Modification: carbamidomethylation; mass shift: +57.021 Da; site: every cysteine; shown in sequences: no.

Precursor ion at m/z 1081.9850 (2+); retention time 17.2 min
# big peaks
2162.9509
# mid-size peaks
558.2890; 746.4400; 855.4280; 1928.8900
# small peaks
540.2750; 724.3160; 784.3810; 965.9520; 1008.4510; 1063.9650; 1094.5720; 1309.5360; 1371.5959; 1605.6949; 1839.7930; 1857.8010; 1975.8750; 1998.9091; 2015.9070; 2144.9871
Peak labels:
ion	m/z
b(6)-H2O	540.2750
b(6)	558.2890
b(8)	784.3810
b(9)	855.4280
b(21)++	1008.4510
y(16)	1605.6949
b(19)-H2O	1839.7930
b(19)	1857.8010
b(20)	1928.8900
b(21)-NH3	1998.9091
b(21)	2015.9070
prec	2162.9509
Putative peptide: KAEGTAPEAPAAESESTTEASE [strong, 90%]
PTMs: none
Calculated monoisotopic mass: 2161.9499 Da
Precursor mass error: +2.6 ppm
Intensity explained: 87%
Backbone bonds with an ion: 6 of 21
From protein: Large ribosomal subunit protein bL17 (rplQ, A5FN14)
Location: 142-163

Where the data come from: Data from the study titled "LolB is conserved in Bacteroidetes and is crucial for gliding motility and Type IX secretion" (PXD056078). Taxonomy: Flavobacterium johnsoniae. The peptides come from proteins digested with trypsin. Measurements were performed with timsTOF Pro as the instrument.